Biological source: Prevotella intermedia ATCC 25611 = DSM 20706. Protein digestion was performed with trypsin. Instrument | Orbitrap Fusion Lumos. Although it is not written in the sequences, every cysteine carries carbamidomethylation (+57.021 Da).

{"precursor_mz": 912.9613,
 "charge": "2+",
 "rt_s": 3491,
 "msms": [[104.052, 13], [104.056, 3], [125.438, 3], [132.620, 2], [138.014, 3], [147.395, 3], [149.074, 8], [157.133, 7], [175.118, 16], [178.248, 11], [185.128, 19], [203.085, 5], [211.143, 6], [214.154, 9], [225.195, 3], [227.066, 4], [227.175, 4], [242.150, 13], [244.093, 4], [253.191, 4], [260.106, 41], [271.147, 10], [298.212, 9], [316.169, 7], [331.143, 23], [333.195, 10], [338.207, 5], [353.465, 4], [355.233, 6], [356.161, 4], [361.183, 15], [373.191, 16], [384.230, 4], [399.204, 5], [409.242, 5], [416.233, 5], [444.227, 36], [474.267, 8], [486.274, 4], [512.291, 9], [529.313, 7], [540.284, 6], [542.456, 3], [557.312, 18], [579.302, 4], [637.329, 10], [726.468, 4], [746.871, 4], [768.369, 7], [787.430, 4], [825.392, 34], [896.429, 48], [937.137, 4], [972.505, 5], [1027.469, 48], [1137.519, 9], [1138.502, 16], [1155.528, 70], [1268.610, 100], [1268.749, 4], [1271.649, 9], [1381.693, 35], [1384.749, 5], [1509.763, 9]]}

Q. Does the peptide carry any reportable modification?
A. Nope.

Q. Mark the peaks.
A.
175.12	y1 +R
361.18	y3 +GE
474.27	y4 +L
637.33	y5 +Y
768.37	y6 +M
825.39	y7 +G
896.43	y8 +A
1027.47	y9 +M
1155.53	y10 +Q
1268.61	y11 +I
1381.69	y12 +I
1509.76	y13 +Q
185.13	b2 +LA
316.17	b3 +M
444.23	b4 +Q
557.31	b5 +I
1137.52	y10-H2O
1138.50	y10-NH3
746.87	y13-NH3^2
540.28	b5-NH3
157.13	a2
416.23	a4
529.31	a5
203.09	int. AM
214.15	int. QI-CO
227.18	int. II
242.15	int. QI
260.11	int. MQ
331.14	int. AMQ
355.23	int. QII
373.19	int. MQI
486.27	int. MQII
104.05	M immonium

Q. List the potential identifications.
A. LAMQIIQMAGMYLGER [confident]

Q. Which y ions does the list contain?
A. y1, y3, y4, y5, y6, y7, y8, y9, y10, y11, y12 and y13.

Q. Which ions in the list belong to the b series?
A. b2, b3, b4 and b5.